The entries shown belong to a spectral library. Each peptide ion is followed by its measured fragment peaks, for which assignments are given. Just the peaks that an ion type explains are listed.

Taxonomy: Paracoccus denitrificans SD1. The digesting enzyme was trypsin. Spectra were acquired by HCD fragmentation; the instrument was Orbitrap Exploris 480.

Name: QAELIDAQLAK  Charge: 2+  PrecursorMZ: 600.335
84.045	12	imm E-H2O
84.081	8	imm K-NH3
86.097	79	imm L/I
101.071	19	a1
102.055	24	imm E
129.102	8	y1-H2O
130.086	8	y1-NH3
147.113	14	y1
172.108	23	a2
182.092	18	b2-H2O
183.077	9	b2-NH3
200.103	25	b2
201.123	100	y2-NH3
215.139	4	int. EL-CO
218.150	18	y2
243.134	4	int. EL
311.135	7	b3-H2O
312.118	20	b3-NH3
313.188	3	int. AQL
315.132	12	int. DAQ
329.145	16	b3
331.233	12	y3
424.220	11	b4-H2O
425.200	16	b4-NH3
428.214	9	int. IDAQ
459.293	3	y4
530.332	23	y5
591.334	45	precursor-H2O++
645.356	47	y6
652.329	9	b6-H2O
758.440	47	y7
851.424	10	b8-H2O
871.523	19	y8
1000.564	20	y9
1035.551	3	b10-H2O
Estimated probability: 99%

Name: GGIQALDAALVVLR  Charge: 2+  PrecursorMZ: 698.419
101.071	16	imm Q
143.118	4	int. GI-CO
171.113	4	int. GI
172.108	5	int. QA-CO
175.119	16	y1
200.103	11	int. QA
200.139	9	a3
228.134	30	b3
242.150	14	int. IQ
271.176	10	y2-NH3
288.202	11	y2
299.171	12	int. GIQ
313.187	8	int. IQA
328.199	3	a4
356.193	11	b4
387.271	18	y3
399.235	10	a5
409.219	5	b5-H2O
410.203	16	b5-NH3
427.229	22	b5
486.340	17	y4
512.319	6	y10-NH3++
540.314	6	b6
575.851	27	y11-H2O++
599.424	19	y5
670.461	32	y6
689.416	2	precursor-H2O++
741.497	49	y7
797.420	2	b9
856.524	100	y8
969.609	89	y9
1040.646	92	y10
1151.682	10	y11-NH3
1168.705	18	y11
Estimated probability: 99%